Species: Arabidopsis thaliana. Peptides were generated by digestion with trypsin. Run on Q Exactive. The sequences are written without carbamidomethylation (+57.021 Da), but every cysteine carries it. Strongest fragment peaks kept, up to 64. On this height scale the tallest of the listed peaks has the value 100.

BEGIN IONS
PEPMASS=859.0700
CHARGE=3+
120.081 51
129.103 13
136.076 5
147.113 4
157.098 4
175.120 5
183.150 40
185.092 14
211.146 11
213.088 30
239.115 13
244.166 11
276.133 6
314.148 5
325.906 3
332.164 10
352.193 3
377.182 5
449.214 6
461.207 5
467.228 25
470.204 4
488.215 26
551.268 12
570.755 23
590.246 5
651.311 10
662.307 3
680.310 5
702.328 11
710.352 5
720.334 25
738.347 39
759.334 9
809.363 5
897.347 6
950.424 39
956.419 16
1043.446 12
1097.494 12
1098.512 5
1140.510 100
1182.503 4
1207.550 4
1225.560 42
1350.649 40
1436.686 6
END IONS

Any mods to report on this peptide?
Modifications to report: none.

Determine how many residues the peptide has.
22 residues.

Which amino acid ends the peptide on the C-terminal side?
K, lysine.

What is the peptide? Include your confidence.
HTIDPSSPDFQPIPSFEECFPK 0.99

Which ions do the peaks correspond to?
mz,ion
120.081,imm F
129.103,y1-18
147.113,y1
157.098,int PS-28
183.150,int PI-28
185.092,int PS
211.146,int PI
213.088,int DP
239.115,b2
244.166,y2
276.133,y4^2
332.164,int PSF
352.193,b3
449.214,b4-18
461.207,int PSFE
467.228,b4
470.204,y7-17^2
488.215,int PDFQ
551.268,y4
570.755,y9^2
590.246,int PSFEE
651.311,b6
662.307,y5-18
680.310,y5
710.352,a7
720.334,b7-18
738.347,b7
809.363,y6
950.424,b9
956.419,y7
1043.446,y8
1097.494,b10
1140.510,y9
1207.550,b11-18
1225.560,b11
1350.649,y11

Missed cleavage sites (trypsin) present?
The peptide contains none.

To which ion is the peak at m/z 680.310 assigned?
The peak at m/z 680.310 belongs to y5, i.e. the last 5 residues (ECFPK), charge 1+.

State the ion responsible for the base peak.
m/z 1140.510 is identified as y9, representing the last 9 residues (PSFEECFPK), charge 1+.

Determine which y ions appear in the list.
y1, y2, y4, y5, y6, y7, y8, y9 and y11.